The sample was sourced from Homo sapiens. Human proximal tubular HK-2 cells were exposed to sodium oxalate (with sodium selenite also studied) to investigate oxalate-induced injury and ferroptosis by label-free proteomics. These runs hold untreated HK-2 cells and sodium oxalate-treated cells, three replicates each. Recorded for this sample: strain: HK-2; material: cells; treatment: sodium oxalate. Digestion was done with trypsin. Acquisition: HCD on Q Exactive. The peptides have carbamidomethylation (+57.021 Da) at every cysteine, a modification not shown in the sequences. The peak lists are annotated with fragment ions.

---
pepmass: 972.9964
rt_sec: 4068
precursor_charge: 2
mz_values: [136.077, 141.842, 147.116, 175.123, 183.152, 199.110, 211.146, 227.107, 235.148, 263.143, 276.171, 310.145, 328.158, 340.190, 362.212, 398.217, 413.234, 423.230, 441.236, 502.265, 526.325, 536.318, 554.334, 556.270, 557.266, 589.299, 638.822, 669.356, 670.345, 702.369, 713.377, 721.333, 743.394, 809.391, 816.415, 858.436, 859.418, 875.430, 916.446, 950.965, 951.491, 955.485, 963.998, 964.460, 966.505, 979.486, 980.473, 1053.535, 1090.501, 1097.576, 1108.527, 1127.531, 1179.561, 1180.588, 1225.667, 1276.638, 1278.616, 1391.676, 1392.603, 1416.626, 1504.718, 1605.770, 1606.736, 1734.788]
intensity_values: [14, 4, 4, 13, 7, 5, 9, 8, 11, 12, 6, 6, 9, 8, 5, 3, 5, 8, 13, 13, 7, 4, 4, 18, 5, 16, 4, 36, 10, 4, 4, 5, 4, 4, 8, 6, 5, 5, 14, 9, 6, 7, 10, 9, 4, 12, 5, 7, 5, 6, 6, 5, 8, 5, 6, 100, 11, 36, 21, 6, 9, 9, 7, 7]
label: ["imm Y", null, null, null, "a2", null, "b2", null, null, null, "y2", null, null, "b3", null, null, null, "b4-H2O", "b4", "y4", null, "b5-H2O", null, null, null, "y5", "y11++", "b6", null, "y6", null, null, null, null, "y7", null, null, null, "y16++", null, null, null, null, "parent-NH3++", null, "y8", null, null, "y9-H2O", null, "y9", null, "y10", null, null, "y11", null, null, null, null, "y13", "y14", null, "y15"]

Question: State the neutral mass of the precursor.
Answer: By the relation M = (m/z − 1.00728) × 2, M is 1943.978 Da.

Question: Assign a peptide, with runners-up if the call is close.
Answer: LPETLDPAEYNISPETR
Confidence: near certain
Also possible: -

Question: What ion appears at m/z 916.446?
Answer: It is y16++ at m/z 916.446: the last 16 residues (PETLDPAEYNISPETR), charge 2+.